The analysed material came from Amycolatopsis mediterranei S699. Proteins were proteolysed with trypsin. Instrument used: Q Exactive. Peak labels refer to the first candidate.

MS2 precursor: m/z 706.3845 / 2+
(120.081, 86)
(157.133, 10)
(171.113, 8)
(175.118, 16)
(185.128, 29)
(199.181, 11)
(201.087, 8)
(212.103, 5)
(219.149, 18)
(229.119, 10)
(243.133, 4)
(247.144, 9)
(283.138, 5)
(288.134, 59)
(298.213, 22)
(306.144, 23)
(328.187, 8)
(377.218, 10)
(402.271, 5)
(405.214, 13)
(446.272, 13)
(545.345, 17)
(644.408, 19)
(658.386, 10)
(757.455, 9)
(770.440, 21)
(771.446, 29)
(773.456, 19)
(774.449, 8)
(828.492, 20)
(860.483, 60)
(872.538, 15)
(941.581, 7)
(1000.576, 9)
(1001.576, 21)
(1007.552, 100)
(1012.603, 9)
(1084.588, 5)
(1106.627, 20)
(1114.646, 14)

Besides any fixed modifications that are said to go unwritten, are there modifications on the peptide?
No, none to report.

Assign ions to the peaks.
{"F immonium": 120.081, "int. GL": 171.113, "y1": 175.118, "int. FV-CO": 219.149, "int. EV": 229.119, "int. FV": 247.144, "b3-H2O": 288.134, "b3": 306.144, "int. EVV": 328.187, "a4": 377.218, "b4": 405.214, "y4": 446.272, "y5": 545.345, "y6": 644.408, "y7": 773.456, "y8": 860.483, "y9": 1007.552, "y10": 1106.627}

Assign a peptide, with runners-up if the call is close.
ASFVFSEVVTGLR
Confidence in the match: 99%

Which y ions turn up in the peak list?
y1, y4, y5, y6, y7, y8, y9 and y10.

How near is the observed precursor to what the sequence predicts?
The calculated m/z equals 706.3826; accordingly, the error equals +2.6 ppm.